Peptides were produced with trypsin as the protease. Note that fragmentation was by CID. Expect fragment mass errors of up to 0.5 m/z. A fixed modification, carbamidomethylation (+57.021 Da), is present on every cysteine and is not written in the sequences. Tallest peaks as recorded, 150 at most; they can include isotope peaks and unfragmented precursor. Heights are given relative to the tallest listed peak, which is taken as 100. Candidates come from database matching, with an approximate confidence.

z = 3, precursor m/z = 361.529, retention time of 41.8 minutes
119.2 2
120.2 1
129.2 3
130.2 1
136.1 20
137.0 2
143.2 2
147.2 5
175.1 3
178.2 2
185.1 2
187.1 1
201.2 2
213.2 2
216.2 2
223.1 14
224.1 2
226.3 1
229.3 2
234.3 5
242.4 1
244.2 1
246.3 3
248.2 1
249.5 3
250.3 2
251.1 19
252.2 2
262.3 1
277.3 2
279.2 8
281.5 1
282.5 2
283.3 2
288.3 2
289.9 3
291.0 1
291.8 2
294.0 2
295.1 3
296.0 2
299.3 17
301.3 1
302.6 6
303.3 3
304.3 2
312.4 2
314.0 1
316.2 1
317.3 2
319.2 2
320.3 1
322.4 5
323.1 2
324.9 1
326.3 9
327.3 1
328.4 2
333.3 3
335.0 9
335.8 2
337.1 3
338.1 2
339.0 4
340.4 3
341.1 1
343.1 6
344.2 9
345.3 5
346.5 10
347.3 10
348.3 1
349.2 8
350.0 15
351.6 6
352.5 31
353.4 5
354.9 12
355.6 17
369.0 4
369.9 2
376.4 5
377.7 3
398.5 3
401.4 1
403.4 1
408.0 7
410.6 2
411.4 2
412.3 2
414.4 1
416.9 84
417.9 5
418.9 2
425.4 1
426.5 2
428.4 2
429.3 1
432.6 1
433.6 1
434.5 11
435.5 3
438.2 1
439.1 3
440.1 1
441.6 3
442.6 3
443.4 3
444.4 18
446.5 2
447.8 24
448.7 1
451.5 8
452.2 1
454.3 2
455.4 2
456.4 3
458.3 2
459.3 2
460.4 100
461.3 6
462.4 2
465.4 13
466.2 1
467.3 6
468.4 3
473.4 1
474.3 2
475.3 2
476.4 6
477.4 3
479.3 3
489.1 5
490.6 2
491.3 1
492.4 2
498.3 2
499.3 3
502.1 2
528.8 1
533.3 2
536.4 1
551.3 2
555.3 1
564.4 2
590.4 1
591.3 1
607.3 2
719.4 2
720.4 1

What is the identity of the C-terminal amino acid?
Lysine (K)

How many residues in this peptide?
It has 9 residues.

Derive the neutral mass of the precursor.
1081.565 Da; that is (m/z − 1.00728) times 3.

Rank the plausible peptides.
YSIDKELSK [99%]

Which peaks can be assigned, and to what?
| m/z | ion |
|---|---|
| 136.1 | Imm-Y |
| 147.2 | y1 |
| 223.1 | a2 |
| 251.1 | b2 |
| 355.6 | precursor-H2O^3 |
| 416.9 | y7^2 |
| 451.5 | y8-H2O^2 |
| 460.4 | y8^2 |
| 476.4 | y4 |
| 479.3 | b4 |

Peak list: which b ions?
b2 and b4.